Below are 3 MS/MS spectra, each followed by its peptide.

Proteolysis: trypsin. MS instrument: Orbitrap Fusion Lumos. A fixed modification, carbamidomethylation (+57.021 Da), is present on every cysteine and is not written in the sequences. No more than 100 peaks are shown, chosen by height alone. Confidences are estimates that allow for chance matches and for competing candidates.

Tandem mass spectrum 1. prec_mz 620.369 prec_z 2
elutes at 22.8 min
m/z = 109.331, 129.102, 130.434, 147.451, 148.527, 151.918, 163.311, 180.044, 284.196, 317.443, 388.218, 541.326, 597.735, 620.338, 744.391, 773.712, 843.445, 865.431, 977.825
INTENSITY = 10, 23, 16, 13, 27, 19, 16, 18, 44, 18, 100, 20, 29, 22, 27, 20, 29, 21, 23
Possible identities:
1. GLILVEGAVPGSK: 90%
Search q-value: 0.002
Order taken from the database: G1-I3, E6-V9, P10-K13
Ion assignments:
- y1-H2O, 129.10
- b3, 284.20
- y4, 388.22
- y8, 744.39
- y9, 843.45

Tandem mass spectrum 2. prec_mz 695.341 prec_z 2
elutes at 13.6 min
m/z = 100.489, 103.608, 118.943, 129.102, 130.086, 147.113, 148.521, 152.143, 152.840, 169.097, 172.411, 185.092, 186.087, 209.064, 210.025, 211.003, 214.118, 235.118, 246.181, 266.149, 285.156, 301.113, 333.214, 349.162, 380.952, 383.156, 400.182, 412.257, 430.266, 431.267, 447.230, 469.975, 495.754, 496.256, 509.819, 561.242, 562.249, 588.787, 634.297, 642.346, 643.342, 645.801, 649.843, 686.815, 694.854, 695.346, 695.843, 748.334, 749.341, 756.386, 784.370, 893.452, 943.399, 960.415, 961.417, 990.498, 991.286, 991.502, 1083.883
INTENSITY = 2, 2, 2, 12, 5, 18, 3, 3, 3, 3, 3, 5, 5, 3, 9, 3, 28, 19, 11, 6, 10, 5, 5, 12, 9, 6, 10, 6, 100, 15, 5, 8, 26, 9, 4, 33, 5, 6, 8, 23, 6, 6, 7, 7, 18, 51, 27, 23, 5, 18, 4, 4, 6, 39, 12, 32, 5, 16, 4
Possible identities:
1. VNADPHNPDPSVK: 99%
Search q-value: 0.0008
Order taken from the database: P8-D9
Ion assignments:
- y1-H2O, 129.10
- y1-NH3, 130.09
- y1, 147.11
- internal-PS, 185.09
- internal-NA, 186.09
- b2, 214.12
- internal-PH, 235.12
- y2, 246.18
- b3, 285.16
- internal-NAD, 301.11
- y3, 333.21
- internal-PHN, 349.16
- b4-NH3, 383.16
- b4, 400.18
- y4-H2O, 412.26
- y4, 430.27
- y4+i, 431.27
- y8^2, 447.23
- y9^2, 495.75
- y9^2+i, 496.26
- internal-PHNPD, 561.24
- internal-PHNPD+i, 562.25
- y11^2, 588.79
- b6, 634.30
- y6, 642.35
- y12^2, 645.80
- prec^2, 695.35
- prec^2+i, 695.84
- b7, 748.33
- b7+i, 749.34
- y7, 756.39
- y8, 893.45
- b9-NH3, 943.40
- b9, 960.42
- b9+i, 961.42
- y9, 990.50
- y9+i, 991.50

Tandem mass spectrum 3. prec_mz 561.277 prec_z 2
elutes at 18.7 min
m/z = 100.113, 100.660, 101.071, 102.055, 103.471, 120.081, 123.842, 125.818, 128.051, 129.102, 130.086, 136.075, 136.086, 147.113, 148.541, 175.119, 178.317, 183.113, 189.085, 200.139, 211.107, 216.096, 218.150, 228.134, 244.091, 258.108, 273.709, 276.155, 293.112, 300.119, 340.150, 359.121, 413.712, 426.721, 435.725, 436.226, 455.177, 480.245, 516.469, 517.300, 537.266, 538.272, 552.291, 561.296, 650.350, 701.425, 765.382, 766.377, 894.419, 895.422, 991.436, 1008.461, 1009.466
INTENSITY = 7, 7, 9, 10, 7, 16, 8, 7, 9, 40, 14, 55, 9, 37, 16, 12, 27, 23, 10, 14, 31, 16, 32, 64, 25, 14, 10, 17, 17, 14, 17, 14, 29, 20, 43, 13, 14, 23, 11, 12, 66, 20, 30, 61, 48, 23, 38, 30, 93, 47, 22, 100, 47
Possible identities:
1. INEDLGGFEK: 99%
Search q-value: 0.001
Order taken from the database: G7-F8
Ion assignments:
- Imm-E, 102.06
- Imm-F, 120.08
- y1-H2O, 129.10
- y1-NH3, 130.09
- y1, 147.11
- a2, 200.14
- b2-NH3, 211.11
- internal-NE-CO, 216.10
- b2, 228.13
- internal-NE, 244.09
- y2, 276.16
- b3-NH3, 340.15
- internal-NED, 359.12
- b4-NH3, 455.18
- y4, 480.25
- y5, 537.27
- y5+i, 538.27
- y6, 650.35
- y7, 765.38
- y8, 894.42
- y8+i, 895.42
- y9-NH3, 991.44
- y9, 1008.46
- y9+i, 1009.47